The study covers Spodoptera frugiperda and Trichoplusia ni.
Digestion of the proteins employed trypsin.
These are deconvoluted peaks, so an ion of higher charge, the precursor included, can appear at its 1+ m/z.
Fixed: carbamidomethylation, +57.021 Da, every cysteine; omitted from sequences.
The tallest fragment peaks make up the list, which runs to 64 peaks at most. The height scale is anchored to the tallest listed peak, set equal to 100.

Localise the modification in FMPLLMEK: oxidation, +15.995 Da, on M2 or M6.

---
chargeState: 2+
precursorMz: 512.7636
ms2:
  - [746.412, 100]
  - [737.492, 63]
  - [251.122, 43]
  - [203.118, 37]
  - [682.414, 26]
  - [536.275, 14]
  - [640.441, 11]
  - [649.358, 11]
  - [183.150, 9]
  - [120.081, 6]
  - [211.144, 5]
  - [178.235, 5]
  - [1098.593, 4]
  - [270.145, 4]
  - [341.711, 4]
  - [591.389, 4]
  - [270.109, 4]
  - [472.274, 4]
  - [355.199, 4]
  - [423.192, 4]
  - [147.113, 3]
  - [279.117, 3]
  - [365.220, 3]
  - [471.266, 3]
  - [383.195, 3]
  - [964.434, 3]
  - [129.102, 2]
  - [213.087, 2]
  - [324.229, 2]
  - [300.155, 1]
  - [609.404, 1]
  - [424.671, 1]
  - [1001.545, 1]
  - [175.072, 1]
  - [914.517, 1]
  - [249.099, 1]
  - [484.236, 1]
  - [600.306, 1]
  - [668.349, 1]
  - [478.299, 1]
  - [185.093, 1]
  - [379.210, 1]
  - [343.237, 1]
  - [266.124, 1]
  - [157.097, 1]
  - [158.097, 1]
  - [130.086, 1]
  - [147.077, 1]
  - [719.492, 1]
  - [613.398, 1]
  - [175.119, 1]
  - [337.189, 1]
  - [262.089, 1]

M6 bears the modification, and the peptide is FMPLLM[+15.9949]EK. The modification must be on M6, not on M2, to fit y4 at 536.275, y5 at 649.358 and y6 at 746.412.

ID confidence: secure
Explained peaks: y1 +K = 147.113, y3 +M[+15.9949]E = 423.192, y4 +L = 536.275, y5 +L = 649.358, y6 +P = 746.412, b2 +FM = 279.117, y1-18 = 129.102, y1-17 = 130.086, y4-64 = 472.274, y6-64 = 682.414, a2 = 251.122, PL-28 internal = 183.150, PL internal = 211.144, PLL internal = 324.229, PLLM[+15.9949] internal = 471.266, PLLM[+15.9949]E internal = 600.306, F immonium = 120.081